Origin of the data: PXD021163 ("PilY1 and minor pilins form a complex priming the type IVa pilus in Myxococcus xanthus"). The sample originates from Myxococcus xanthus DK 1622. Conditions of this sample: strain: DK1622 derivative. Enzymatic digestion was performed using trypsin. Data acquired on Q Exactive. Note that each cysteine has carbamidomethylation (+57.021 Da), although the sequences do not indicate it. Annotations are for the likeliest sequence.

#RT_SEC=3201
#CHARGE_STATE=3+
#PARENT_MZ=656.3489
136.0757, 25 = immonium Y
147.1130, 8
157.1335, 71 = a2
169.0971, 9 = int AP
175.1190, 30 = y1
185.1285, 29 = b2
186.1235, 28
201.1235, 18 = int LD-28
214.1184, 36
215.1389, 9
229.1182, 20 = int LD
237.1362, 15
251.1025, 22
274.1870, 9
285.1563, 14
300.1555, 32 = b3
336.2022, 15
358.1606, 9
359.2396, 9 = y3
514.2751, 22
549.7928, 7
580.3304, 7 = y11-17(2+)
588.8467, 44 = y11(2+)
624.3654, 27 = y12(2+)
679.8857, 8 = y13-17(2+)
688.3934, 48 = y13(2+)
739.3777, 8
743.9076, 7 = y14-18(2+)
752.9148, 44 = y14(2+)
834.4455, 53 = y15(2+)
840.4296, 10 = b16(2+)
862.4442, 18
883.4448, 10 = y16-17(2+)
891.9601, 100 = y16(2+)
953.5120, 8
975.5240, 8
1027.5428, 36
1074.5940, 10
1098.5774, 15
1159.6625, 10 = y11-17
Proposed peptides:
1. ALDYEQAPGARPLPEALR - near certain
Mods: none; Calculated monoisotopic mass: 1966.0272 Da; Matched intensity: 67%; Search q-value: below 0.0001; From protein: Sigma-54 dependent transcriptional regulator (MXAN_5680, Q1D0K5); Measured neutral mass: 1966.025 Da; Order not shown by the fragments: A1-L2, P8-E15